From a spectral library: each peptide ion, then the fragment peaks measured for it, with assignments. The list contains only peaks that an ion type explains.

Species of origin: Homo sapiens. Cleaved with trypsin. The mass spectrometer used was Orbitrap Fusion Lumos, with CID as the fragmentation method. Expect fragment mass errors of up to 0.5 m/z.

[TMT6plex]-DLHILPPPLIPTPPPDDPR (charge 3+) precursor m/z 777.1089
m_z:272.22 h:23 ann:y2
m_z:354.72 h:3 ann:b4++
m_z:397.28 h:7 ann:y7++
m_z:411.27 h:4 ann:b5++
m_z:459.83 h:3 ann:b6++
m_z:496.32 h:11 ann:y9++
m_z:508.36 h:23 ann:b7++
m_z:595.39 h:3 ann:b3
m_z:613.45 h:13 ann:b9++
m_z:670.02 h:62 ann:b10++
m_z:706.38 h:3 ann:y13++
m_z:708.41 h:6 ann:b4
m_z:755.03 h:100 ann:y14++
m_z:760.02 h:5 ann:b12-H2O++
m_z:793.48 h:10 ann:y7 or a5
m_z:811.53 h:4 ann:y15++
m_z:821.53 h:86 ann:b5
m_z:822.51 h:7 ann:b5 isotope
m_z:894.50 h:2 ann:y8
m_z:914.52 h:4 ann:b15++
m_z:918.64 h:3 ann:b6
m_z:991.46 h:51 ann:y9
m_z:992.46 h:6 ann:y9 isotope
m_z:1015.67 h:2 ann:b7
m_z:1020.67 h:4 ann:b17-H2O++
m_z:1029.66 h:29 ann:b17++
m_z:1104.61 h:2 ann:y10
m_z:1225.82 h:2 ann:b9
m_z:1314.68 h:10 ann:y12
m_z:1338.83 h:22 ann:b10
m_z:1339.78 h:2 ann:b10 isotope
m_z:1411.80 h:3 ann:y13
m_z:1508.85 h:3 ann:y14
m_z:1536.97 h:2 ann:b12
How sure: 99%

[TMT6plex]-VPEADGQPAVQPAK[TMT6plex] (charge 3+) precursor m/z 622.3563
m_z:272.71 h:9 ann:y3++
m_z:329.28 h:3 ann:b1
m_z:336.79 h:6 ann:y4++
m_z:376.36 h:7 ann:y1
m_z:386.34 h:3 ann:y5++
m_z:447.38 h:7 ann:y2
m_z:463.87 h:4 ann:b7++
m_z:470.33 h:38 ann:y7++
m_z:512.34 h:9 ann:b8++
m_z:544.44 h:100 ann:y3
m_z:545.41 h:6 ann:y3 isotope
m_z:547.87 h:41 ann:b9++
m_z:555.35 h:3 ann:b3
m_z:588.40 h:6 ann:b10-H2O++
m_z:597.46 h:93 ann:b10++
m_z:654.43 h:2 ann:y4-H2O
m_z:661.46 h:11 ann:b11++
m_z:672.52 h:33 ann:y4
m_z:673.50 h:3 ann:y4 isotope
m_z:741.48 h:3 ann:b5
m_z:771.47 h:6 ann:y5
m_z:908.51 h:2 ann:b7-H2O
m_z:926.57 h:70 ann:b7
m_z:927.51 h:7 ann:b7 isotope
m_z:939.63 h:6 ann:y7
m_z:1094.59 h:7 ann:b9
m_z:1193.66 h:8 ann:b10
m_z:1321.73 h:6 ann:b11
How sure: 99%

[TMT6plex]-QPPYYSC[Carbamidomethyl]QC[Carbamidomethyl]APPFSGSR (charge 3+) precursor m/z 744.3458
m_z:319.17 h:8 ann:y3
m_z:358.25 h:32 ann:b1
m_z:359.25 h:11 ann:b1 isotope
m_z:374.36 h:67 ann:y7++
m_z:406.21 h:27 ann:y4
m_z:563.43 h:7 ann:b7++
m_z:627.64 h:25 ann:b8++
m_z:633.67 h:10 ann:y11++
m_z:650.39 h:19 ann:y6
m_z:677.64 h:26 ann:y12++
m_z:707.68 h:100 ann:b9++
m_z:715.41 h:14 ann:b4
m_z:716.39 h:9 ann:b4 isotope
m_z:729.40 h:24 ann:y7-H2O
m_z:818.45 h:31 ann:y8
m_z:878.50 h:35 ann:b5
m_z:879.54 h:25 ann:b5 isotope
m_z:913.89 h:37 ann:b13++
m_z:965.51 h:15 ann:b6
m_z:966.58 h:10 ann:b6 isotope
m_z:978.50 h:15 ann:y9
m_z:1484.68 h:26 ann:b10
How sure: 99%

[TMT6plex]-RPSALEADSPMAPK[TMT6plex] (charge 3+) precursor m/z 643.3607
m_z:237.18 h:2 ann:y2++
m_z:376.28 h:9 ann:y1
m_z:386.79 h:13 ann:y5++
m_z:442.28 h:8 ann:b6++
m_z:473.35 h:65 ann:y2
m_z:474.28 h:5 ann:y2 isotope
m_z:477.78 h:3 ann:b7++
m_z:535.37 h:100 ann:b8++
m_z:544.40 h:18 ann:y3
m_z:553.32 h:4 ann:b3-NH3
m_z:578.89 h:40 ann:b9++
m_z:637.43 h:11 ann:p-H2O+++
m_z:675.48 h:8 ann:y4
m_z:692.91 h:34 ann:b11++
m_z:728.44 h:60 ann:b12++
m_z:772.46 h:29 ann:y5
m_z:773.49 h:3 ann:y5 isotope
m_z:859.52 h:33 ann:y6
m_z:860.49 h:4 ann:y6 isotope
m_z:883.61 h:2 ann:b6
m_z:1069.72 h:5 ann:b8
m_z:1139.64 h:3 ann:b9-NH3
m_z:1156.65 h:11 ann:b9
How sure: 99%